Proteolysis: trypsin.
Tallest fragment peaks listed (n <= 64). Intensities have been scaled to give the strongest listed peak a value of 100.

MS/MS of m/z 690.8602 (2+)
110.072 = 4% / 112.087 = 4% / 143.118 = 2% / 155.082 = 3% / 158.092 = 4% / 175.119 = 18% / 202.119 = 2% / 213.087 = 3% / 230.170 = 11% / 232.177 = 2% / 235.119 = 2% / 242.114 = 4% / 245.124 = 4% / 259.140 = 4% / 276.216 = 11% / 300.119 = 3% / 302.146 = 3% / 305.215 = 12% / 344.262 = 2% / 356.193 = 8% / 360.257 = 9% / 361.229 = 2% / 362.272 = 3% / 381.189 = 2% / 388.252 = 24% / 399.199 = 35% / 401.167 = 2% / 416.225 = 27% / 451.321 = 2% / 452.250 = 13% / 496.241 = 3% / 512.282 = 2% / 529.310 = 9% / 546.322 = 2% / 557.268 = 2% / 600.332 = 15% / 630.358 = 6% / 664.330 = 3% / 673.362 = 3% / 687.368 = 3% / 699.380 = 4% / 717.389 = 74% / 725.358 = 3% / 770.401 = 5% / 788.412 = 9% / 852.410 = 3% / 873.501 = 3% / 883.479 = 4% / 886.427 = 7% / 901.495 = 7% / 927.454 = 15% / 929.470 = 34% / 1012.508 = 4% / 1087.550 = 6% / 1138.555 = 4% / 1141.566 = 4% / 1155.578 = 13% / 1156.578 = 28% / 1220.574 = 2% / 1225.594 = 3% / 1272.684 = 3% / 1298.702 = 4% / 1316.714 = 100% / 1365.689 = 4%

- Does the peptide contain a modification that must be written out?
  Yes, namely a TMTpro tag on the N-terminus and oxidation on M1.

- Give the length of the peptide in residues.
  The peptide is 10 residues long.

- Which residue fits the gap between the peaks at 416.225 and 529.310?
  The distance between the peaks is 113.085, which fits the residue mass of leucine or isoleucine (L/I), 113.084.

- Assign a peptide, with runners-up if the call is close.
  1. [TMTpro]-M[Oxidation]PDSTLPGSR - 0.99

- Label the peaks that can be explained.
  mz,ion
112.087,immonium R-NH3
158.092,y(1)-NH3+
175.119,y(1)+
242.114,internal PGS
245.124,y(2)-NH3+
300.119,internal PDS
302.146,y(3)-NH3+
305.215,whole tag
399.199,y(4)-NH3+
401.167,internal PDST
416.225,y(4)+
452.250,b(1)+
512.282,y(5)-NH3+
529.310,y(5)+
600.332,b(3)-CH4SO+
630.358,y(6)+
664.330,b(3)+
687.368,b(4)-CH4SO+
699.380,y(7)-H2O+
717.389,y(7)+
788.412,b(5)-CH4SO+
852.410,b(5)+
901.495,b(6)-CH4SO+
929.470,y(9)+